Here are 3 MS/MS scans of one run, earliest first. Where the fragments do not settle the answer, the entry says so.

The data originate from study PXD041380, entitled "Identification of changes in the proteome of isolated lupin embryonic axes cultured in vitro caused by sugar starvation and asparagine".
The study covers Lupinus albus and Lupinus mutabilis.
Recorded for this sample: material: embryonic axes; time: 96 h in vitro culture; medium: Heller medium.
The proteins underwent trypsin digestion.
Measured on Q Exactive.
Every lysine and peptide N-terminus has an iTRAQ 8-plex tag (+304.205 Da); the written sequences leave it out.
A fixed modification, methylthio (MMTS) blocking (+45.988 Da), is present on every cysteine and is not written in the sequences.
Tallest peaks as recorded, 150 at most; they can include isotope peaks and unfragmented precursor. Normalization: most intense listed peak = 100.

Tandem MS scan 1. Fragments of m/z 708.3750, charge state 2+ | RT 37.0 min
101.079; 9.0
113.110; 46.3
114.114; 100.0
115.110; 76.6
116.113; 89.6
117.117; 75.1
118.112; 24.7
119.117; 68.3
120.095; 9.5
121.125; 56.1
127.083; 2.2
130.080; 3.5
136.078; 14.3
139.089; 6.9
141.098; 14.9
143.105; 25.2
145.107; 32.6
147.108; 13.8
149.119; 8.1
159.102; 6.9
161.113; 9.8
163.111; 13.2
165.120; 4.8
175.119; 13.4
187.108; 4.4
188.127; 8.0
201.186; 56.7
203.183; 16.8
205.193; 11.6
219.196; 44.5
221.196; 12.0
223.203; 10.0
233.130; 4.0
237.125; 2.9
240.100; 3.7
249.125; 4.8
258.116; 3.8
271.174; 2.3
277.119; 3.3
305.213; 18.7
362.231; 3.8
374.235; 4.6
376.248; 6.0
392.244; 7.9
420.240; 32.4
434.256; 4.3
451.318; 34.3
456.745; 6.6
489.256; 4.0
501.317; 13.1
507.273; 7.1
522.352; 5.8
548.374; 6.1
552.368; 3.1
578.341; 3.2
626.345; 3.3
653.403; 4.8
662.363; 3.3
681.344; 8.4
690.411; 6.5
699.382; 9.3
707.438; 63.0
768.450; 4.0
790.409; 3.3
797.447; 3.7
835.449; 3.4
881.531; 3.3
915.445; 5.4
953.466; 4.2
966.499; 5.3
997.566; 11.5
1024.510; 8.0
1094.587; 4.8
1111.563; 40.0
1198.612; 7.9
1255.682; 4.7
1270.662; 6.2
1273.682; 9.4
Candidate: SAYSSDAAALR, moderate
Assigned peaks:
  175.12 y1
  501.32 y5
  790.41 y8
  953.47 y9
  1024.51 y10
  392.24 b1
  626.35 b3
  915.45 b6
  271.17 y2-NH3
  699.38 parent-H2O^2
  136.08 Imm-Y
  305.21 intact tag
  113.11 reporter ion
  114.11 reporter ion
  115.11 reporter ion
  116.11 reporter ion
  117.12 reporter ion
  118.11 reporter ion
  119.12 reporter ion

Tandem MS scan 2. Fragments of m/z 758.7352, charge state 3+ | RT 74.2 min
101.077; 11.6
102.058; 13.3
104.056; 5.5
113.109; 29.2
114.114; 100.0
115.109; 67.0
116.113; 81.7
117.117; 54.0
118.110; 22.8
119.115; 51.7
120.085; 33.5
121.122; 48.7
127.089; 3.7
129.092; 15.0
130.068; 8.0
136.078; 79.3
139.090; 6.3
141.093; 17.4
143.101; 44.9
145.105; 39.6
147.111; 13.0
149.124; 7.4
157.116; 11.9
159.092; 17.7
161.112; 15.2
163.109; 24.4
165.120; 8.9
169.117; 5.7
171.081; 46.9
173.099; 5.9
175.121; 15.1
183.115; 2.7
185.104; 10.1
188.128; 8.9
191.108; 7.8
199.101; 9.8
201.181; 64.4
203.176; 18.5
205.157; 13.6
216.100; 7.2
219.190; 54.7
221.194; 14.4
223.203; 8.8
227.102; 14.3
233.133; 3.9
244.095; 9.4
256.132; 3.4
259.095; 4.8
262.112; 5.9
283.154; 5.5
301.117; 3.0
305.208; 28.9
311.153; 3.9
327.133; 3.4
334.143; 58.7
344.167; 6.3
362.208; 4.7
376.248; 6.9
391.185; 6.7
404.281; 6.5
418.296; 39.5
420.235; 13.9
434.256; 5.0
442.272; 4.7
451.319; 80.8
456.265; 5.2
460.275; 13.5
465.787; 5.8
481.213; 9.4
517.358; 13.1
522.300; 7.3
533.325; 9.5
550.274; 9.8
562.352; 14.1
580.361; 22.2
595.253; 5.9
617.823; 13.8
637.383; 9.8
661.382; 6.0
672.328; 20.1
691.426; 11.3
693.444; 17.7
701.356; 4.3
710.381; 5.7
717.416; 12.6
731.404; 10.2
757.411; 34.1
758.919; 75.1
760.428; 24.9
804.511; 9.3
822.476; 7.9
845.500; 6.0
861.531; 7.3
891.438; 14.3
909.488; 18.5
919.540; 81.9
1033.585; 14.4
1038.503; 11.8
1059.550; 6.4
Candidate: unidentified

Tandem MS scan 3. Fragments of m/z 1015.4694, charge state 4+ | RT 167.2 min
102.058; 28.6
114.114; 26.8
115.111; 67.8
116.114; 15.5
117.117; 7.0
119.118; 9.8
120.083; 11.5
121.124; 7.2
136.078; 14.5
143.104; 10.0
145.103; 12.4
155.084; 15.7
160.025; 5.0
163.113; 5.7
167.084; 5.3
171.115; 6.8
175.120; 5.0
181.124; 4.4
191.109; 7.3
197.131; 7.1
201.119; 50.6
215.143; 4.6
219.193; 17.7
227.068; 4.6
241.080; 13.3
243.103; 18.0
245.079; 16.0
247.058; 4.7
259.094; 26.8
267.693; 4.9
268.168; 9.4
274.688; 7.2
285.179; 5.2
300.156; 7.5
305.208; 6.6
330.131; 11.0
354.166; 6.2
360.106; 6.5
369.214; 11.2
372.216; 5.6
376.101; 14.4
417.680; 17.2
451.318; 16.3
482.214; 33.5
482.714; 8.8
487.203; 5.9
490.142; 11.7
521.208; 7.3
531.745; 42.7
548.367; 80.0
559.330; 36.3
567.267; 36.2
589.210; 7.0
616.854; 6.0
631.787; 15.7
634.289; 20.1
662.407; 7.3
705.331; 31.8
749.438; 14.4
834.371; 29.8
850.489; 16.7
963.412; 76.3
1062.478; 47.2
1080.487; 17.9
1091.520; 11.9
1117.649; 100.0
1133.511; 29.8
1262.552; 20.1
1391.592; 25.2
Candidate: none found